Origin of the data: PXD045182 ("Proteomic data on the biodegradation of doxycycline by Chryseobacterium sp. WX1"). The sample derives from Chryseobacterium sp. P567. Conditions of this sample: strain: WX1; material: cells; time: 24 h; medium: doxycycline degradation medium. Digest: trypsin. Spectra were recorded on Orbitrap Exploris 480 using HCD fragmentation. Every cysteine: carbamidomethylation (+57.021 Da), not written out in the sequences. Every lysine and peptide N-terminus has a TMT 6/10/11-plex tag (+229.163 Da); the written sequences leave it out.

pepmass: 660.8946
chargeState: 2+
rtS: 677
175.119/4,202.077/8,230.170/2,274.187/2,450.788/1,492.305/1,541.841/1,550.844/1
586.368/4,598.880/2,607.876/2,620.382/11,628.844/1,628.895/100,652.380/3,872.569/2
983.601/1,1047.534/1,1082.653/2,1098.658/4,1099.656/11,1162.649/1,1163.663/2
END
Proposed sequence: KANQM[Oxidation]VR
Reliability: 0.90
Mods: oxidation on M5
Elemental formula: C50[13C]8H103N15[15N]2O15S
Intensity explained: 67%
Backbone bonds with an ion: 3 of 6
Observed mass: 1319.775 Da
Order not fixed by the main ion series: K1-Q4
Ions assigned:
precursor-CH4SO^2	628.895
y1	175.119
precursor-NH3^2	652.380
cleaved tag	230.170
y2	274.187
b5-CH4SO	983.601
b4^2	450.788